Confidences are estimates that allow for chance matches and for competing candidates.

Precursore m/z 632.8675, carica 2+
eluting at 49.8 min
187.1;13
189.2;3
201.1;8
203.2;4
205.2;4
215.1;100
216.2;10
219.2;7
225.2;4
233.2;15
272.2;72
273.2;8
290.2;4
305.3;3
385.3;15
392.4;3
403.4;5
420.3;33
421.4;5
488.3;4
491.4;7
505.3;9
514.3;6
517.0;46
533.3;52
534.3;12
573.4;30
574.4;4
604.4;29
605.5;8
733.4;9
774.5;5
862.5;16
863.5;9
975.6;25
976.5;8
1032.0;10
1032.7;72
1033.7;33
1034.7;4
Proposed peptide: [+304.2054]-SVLEEIGLT (confident, 99%)
Modified residues: an iTRAQ 8-plex tag on the N-terminus | Molecular formula: C49[13C]7H97N12[15N]O19 | Calculated monoisotopic mass: 1263.7229 Da | Mass error: -1.9 ppm | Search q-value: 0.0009 | Source protein: AP complex subunit sigma (Ap1s2, A0A8I5ZVG9) | Residues the ladder does not order: L8-T9
Peak labels:
215.1: y(2)-H2O
233.2: y(2)
272.2: y(3)-H2O
290.2: y(3)
385.3: y(4)-H2O
392.4: b(1)
403.4: y(4)
491.4: b(2)
514.3: y(5)-H2O
604.4: b(3)
605.5: b(3) iso1
733.4: b(4)
774.5: y(7)
862.5: b(5)
863.5: b(5) iso1
975.6: b(6)
976.5: b(6) iso1
1032.7: b(7)
1033.7: b(7) iso1

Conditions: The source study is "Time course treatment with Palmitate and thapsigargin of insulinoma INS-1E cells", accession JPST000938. This sample is of Rattus rattus origin. Sample details: material: INS-1E insulinoma cells; strain: INS-1E. Protease: trypsin. Instrument used: LTQ Orbitrap Velos. Fragmentation used: CID. The fragment scans are low resolution (about ±0.5 m/z).